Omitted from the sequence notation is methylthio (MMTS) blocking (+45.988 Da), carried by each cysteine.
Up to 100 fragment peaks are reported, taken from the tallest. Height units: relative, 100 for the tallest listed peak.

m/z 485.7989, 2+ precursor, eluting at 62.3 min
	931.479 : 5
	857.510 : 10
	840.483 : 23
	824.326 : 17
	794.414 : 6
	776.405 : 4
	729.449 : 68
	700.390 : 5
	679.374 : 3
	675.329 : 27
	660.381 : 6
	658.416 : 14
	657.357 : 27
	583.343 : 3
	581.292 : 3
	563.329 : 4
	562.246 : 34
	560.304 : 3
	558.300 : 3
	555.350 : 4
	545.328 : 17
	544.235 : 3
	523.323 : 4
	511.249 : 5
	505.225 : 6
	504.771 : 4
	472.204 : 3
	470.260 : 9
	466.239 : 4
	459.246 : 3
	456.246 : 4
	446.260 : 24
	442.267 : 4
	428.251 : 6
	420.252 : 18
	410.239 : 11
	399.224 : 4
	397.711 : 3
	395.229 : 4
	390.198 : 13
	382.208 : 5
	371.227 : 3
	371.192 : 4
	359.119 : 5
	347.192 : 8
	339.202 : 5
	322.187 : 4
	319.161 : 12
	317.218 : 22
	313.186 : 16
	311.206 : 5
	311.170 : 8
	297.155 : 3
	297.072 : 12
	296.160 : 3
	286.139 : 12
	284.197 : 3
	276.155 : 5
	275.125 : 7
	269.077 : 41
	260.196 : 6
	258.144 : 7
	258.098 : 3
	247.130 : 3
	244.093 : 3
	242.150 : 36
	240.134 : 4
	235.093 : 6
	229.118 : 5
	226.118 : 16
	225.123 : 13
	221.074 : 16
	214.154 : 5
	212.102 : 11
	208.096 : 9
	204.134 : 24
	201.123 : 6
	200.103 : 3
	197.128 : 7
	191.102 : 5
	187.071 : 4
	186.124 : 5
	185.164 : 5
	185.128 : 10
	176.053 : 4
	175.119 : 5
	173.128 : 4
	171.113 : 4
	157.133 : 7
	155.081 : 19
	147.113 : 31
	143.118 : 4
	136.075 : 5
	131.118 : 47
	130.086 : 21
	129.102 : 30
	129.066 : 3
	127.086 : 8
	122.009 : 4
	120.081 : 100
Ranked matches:
#1 LQALVEGIK 0.99
Modifications: none | Chemical formula: C44H79N11O13 | Calculated monoisotopic mass: 969.5859 Da | Bonds covered: 8 of 8 | Source protein: methylenetetrahydrofolate reductase (NADH) (AXG93_544s1010, A0A176VGK9) | Location: 479-487 | Taxon: Marchantia polymorpha
What each peak is: 129.102 y1-H2O | 130.086 y1-NH3 | 147.113 y1 | 214.154 a2 | 225.123 b2-NH3 | 242.150 b2 | 260.196 y2 | 284.197 int(ALV) | 286.139 int(VEG) | 296.160 b3-NH3 | 313.186 b3 | 317.218 y3 | 399.224 int(LVEG) | 420.252 y8-H2O 2+ | 428.251 y4-H2O | 446.260 y4 | 545.328 y5 | 658.416 y6 | 729.449 y7 | 840.483 y8-NH3 | 857.510 y8

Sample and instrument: The sample is from Marchantia polymorpha. Protein digestion was performed with trypsin. Acquisition: HCD on Orbitrap Exploris 480.